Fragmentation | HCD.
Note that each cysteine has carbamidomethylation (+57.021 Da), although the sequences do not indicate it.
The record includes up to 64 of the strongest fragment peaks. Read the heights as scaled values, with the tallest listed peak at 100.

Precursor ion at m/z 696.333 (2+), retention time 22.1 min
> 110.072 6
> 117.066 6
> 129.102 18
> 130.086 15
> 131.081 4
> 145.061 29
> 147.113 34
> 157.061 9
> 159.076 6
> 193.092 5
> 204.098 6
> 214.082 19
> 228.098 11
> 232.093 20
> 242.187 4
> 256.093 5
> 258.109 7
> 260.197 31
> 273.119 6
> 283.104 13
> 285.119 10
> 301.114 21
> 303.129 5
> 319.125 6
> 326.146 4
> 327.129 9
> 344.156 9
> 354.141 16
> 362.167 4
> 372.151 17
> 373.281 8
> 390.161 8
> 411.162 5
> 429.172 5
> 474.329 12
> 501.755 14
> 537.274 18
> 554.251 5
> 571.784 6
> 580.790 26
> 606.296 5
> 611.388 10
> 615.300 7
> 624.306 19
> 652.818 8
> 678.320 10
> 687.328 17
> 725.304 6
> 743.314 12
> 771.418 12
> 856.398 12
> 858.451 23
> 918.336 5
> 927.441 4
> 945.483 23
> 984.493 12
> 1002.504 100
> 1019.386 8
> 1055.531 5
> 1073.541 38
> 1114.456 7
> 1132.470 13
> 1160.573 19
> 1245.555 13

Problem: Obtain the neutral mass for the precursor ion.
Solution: Taking the proton mass 1.00728 off the m/z and then multiplying by 2 gives 1390.651 Da.

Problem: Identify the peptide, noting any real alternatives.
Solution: SGSSAGSSCHTILK, 99%

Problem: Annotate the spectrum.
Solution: 110.072 imm(H), 117.066 a2, 129.102 y1-18, 130.086 y1-17, 131.081 SA-28 internal, 145.061 b2, 147.113 y1, 159.076 SA internal, 204.098 a3, 214.082 b3-18, 232.093 b3, 242.187 y2-18, 260.197 y2, 301.114 b4-18, 303.129 GSSA internal, 319.125 b4, 362.167 a5, 372.151 b5-18, 373.281 y3, 390.161 b5, 429.172 b6-18, 474.329 y4, 501.755 y9^2+, 537.274 y10^2+, 571.784 y11-18^2+, 580.790 y11^2+, 611.388 y5, 615.300 y12-18^2+, 624.306 y12^2+, 652.818 y13^2+, 687.328 precursor-18^2+, 771.418 y6, 858.451 y7, 918.336 b10, 945.483 y8, 984.493 y9-18, 1002.504 y9, 1019.386 b11, 1055.531 y10-18, 1073.541 y10, 1114.456 b12-18, 1132.470 b12, 1160.573 y11, 1245.555 b13